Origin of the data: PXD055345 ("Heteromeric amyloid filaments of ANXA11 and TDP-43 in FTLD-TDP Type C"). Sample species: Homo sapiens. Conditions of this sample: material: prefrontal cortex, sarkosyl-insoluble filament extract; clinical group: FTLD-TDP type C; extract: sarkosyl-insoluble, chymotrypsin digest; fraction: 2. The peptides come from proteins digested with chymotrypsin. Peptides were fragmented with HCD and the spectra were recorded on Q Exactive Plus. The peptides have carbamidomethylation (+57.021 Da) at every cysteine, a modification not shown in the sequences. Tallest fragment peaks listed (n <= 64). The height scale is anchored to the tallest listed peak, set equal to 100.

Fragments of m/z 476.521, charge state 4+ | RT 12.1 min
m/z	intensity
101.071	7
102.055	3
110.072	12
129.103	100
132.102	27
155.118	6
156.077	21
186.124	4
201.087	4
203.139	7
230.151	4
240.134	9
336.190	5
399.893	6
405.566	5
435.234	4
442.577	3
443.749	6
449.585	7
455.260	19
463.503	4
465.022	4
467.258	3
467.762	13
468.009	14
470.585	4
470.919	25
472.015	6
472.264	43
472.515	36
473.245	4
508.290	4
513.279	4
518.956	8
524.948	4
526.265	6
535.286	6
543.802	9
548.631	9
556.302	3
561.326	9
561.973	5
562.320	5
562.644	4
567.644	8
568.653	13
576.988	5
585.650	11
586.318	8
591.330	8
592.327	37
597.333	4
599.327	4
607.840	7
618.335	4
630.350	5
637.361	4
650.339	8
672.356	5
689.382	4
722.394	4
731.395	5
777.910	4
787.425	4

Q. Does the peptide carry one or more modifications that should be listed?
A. No, none to report.

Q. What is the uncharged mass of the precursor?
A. Taking the proton mass 1.00728 off the m/z and then multiplying by 4 gives 1902.055 Da.

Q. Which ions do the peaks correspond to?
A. 132.10 (y1 +L) | 203.14 (y2 +A) | 561.33 (y5 +TKE) | 689.38 (y6 +Q) | 637.36 (y11²⁺) | 731.40 (y13²⁺ +ST) | 568.65 (y16³⁺ +GGK) | 592.33 (y17³⁺ +A) | 630.35 (b7) | 543.80 (b11²⁺) | 607.84 (b12²⁺ +K) | 405.57 (b12³⁺) | 722.39 (b14²⁺ +QT) | 567.64 (b16³⁺ +KE) | 591.33 (b17³⁺ +A) | 672.36 (y6-NH3) | 336.19 (y6-H2O²⁺) | 240.13 (b3-NH3) | 535.29 (b11-NH3²⁺) | 599.33 (b12-NH3²⁺) | 472.02 (precursor-H2O⁴⁺) | 472.26 (precursor-NH3⁴⁺) | 101.07 (imm. Q) | 102.06 (imm. E) | 472.52 (precursor-NH3⁴⁺ iso1)

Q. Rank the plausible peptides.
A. KAGGKSTKQAEKQTKEAL [0.99]

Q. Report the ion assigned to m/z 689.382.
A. At m/z 689.382 the ion is y6, which denotes the last 6 residues (QTKEAL), charge 1+.